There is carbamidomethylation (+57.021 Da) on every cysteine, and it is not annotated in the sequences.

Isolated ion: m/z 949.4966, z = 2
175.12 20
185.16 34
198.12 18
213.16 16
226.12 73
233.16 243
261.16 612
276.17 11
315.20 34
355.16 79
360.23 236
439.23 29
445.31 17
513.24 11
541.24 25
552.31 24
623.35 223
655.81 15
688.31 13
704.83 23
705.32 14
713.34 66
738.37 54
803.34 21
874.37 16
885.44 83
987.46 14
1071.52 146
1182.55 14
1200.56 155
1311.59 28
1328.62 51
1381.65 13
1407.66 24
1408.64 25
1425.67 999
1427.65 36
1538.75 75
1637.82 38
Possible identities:
1) FLVIPQEWFDALYTR (0.99)
Mods: none; Backbone bonds with an ion: 13 of 14; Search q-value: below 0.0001; Source protein: ATP synthase subunit b (MEDL_26226, A0A8S3S1F7); Protein positions: 89-103; Protein's organism: Mytilus edulis; Measured neutral mass: 1896.979 Da
Peak annotations:
mz,ion
1425.67,y11
261.16,b2
233.16,a2
360.23,b3
623.35,y5
1200.56,y9
1071.52,y8
885.44,y7
355.16,internal-PQE
1538.75,y12
226.12,internal-PQ
713.34,y11++
738.37,y6
1328.62,y10
1637.82,y13
185.16,internal-LV-CO
439.23,y3
1311.59,y10-NH3
541.24,internal-PQEW
1408.64,y11-NH3
552.31,y4
1407.66,y11-H2O
704.83,y11-NH3++
803.34,internal-PQEWFD
175.12,y1
198.12,internal-PQ-CO
213.16,internal-LV
655.81,y10-H2O++
1182.55,y9-H2O
688.31,internal-PQEWF
276.17,y2

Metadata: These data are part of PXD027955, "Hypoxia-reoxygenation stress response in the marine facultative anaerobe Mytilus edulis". Species of origin: Mytilus edulis. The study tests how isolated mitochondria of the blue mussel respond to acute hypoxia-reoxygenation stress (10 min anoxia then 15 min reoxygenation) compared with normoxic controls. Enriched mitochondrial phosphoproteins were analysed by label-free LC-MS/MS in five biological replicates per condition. Sample details: material: digestive gland mitochondria; extract: phosphoprotein enrichment; treatment: normoxic control. Digestion was done with trypsin. Spectra from Q Exactive.